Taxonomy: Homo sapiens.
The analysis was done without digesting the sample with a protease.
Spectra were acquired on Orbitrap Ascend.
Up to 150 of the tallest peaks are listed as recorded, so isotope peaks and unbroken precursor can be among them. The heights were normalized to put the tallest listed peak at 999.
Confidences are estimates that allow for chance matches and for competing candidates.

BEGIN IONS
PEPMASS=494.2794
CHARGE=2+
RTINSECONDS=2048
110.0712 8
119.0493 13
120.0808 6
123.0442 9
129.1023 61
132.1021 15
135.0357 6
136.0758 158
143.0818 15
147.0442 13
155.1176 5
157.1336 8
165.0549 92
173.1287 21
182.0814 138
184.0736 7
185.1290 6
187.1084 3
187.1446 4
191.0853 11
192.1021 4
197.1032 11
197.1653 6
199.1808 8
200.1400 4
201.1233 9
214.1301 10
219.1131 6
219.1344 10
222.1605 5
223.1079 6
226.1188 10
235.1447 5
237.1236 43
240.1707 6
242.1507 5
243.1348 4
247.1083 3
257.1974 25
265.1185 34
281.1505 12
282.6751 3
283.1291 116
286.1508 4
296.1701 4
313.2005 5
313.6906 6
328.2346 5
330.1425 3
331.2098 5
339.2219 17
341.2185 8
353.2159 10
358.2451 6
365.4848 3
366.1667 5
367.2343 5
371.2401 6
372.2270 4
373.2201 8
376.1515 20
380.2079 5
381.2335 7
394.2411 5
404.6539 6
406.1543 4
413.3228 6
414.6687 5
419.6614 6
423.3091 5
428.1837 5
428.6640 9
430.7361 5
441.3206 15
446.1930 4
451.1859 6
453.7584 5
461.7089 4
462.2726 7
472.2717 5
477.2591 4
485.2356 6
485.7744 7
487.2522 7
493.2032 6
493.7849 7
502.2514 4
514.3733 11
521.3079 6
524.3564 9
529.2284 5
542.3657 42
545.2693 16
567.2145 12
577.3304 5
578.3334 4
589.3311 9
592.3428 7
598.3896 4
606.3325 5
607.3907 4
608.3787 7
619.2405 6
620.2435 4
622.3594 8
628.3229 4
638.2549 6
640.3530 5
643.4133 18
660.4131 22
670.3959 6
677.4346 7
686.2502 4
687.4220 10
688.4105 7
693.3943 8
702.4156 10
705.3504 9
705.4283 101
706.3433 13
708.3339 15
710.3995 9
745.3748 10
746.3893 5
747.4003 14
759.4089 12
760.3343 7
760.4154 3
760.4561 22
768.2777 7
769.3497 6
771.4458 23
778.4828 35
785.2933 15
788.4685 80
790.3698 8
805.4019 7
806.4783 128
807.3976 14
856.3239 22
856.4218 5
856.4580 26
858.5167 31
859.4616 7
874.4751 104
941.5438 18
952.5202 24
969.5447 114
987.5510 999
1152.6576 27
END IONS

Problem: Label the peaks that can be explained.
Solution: 182.08 (y1+ +Y), 283.13 (y2+ +T), 446.19 (y3+ +Y), 859.46 (y7+), 257.20 (b2+ +KK), 328.23 (b3+ +A), 441.32 (b4+ +I), 542.37 (b5+ +T), 705.43 (b6+ +Y), 353.22 (b6++), 806.48 (b7+ +T), 265.12 (y2-H2O+), 428.18 (y3-H2O+), 529.23 (y4-H2O+), 240.17 (b2-NH3+), 423.31 (b4-H2O+), 524.36 (b5-H2O+), 687.42 (b6-H2O+), 788.47 (b7-H2O+), 413.32 (a4+), 514.37 (a5+), 677.43 (a6+), 778.48 (a7+), 987.55 (prec+), 366.17 (internal TYT), 136.08 (imm(Y))

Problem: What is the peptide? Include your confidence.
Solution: KKAITYTY (99%)

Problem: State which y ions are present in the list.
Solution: y1, y2, y3 and y7.

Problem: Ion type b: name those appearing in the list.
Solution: b2, b3, b4, b5, b6 and b7.

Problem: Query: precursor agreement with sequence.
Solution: Expected m/z 494.2791; deviation +0.6 ppm.

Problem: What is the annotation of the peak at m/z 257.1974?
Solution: The ion b2+ gives the peak at m/z 257.1974; it corresponds to the first 2 residues (KK), charge 1+.